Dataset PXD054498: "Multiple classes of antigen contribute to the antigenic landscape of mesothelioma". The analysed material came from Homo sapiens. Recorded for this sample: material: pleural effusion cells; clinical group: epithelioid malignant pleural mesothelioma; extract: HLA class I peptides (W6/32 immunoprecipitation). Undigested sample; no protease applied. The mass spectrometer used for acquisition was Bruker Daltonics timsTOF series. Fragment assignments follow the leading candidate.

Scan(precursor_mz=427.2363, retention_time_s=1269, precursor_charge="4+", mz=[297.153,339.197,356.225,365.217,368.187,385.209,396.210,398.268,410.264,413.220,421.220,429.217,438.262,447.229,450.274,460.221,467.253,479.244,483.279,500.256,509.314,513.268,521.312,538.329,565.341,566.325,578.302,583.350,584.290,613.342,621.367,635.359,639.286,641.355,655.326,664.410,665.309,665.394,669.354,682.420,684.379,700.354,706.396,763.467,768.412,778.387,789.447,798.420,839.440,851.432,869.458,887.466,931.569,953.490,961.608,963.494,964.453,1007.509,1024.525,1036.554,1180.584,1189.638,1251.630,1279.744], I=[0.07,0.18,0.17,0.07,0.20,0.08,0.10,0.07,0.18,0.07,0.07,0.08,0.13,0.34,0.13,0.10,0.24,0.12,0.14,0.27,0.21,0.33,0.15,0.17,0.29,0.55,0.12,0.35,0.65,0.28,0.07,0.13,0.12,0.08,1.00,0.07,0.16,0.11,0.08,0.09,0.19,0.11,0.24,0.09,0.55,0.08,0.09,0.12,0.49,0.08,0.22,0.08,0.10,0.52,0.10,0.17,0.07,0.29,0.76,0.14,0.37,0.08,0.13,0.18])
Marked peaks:
655.326 → y5
1024.525 → y9
584.290 → y4
566.325 → b6-NH3
768.412 → y6
953.490 → y8
839.440 → y7
583.350 → b6
447.229 → y3
1007.509 → y9-NH3
565.341 → b6-H2O
500.256 → internal AHKY
509.314 → b5-NH3
339.197 → b3-NH3
356.225 → b3
450.274 → internal LAHK
438.262 → b4-NH3
1251.630 → y12
665.394 → b7-NH3
682.420 → b7
789.447 → y15^2+
429.217 → y3-H2O
621.367 → b13-H2O^2+
664.410 → b7-H2O
398.268 → internal KVVA
Candidate: QKVVAGVANALAHKYH (confidence 0.99)
Modified residues: none
Matched intensity: 58%
Cleavages seen: 11 of 15
Measured neutral mass: 1704.916 Da